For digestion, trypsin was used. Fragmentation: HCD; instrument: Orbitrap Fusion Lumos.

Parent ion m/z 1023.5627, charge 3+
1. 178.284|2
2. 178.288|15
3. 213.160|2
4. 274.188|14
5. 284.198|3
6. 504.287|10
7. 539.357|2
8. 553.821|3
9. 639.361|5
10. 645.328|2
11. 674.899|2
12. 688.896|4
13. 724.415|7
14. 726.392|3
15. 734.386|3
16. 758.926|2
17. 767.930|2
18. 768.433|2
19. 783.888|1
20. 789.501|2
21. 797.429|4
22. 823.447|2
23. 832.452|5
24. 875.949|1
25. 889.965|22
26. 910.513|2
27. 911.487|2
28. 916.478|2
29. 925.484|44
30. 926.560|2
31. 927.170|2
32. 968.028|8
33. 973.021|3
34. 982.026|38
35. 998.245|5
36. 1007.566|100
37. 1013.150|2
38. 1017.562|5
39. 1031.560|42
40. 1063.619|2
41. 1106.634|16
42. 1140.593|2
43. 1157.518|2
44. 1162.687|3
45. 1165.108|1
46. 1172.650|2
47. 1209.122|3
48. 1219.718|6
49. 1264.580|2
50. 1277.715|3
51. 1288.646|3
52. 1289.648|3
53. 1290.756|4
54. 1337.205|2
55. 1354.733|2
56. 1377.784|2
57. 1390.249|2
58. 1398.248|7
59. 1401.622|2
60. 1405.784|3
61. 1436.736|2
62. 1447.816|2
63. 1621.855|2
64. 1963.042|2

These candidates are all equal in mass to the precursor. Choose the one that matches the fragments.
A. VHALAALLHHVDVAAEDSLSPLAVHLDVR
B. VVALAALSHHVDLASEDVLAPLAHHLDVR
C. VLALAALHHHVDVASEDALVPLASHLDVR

C, sequence VLALAALHHHVDVASEDALVPLASHLDVR.

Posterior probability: 99%
Peak assignments: y9 = 1007.566; b18(2+) = 925.484; b20(2+) = 1031.560; b19(2+) = 982.026; b17(2+) = 889.965; y10 = 1106.634; y2 = 274.188; y9(2+) = 504.287; b14(2+) = 724.415; b27(2+) = 1398.248; y11 = 1219.718; b16(2+) = 832.452; y5 = 639.361; precursor-H2O(3+) = 1017.562; b13(2+) = 688.896; y12 = 1290.756; y7 = 797.429; y6 = 726.392; b11 = 1162.687; y13 = 1405.784; y22(2+) = 1209.122; y10(2+) = 553.821; b3 = 284.198; b19-H2O(2+) = 973.021; b12 = 1277.715; b9 = 926.560; b8 = 789.501; y8 = 910.513; b10 = 1063.619; y15 = 1621.855; y21(2+) = 1140.593; b15-H2O(2+) = 758.926; b15(2+) iso1 = 768.433; b18-H2O(2+) = 916.478; b19 = 1963.042; b2 = 213.160; b15(2+) = 767.930; b16-H2O(2+) = 823.447; b6 = 539.357; b14 = 1447.816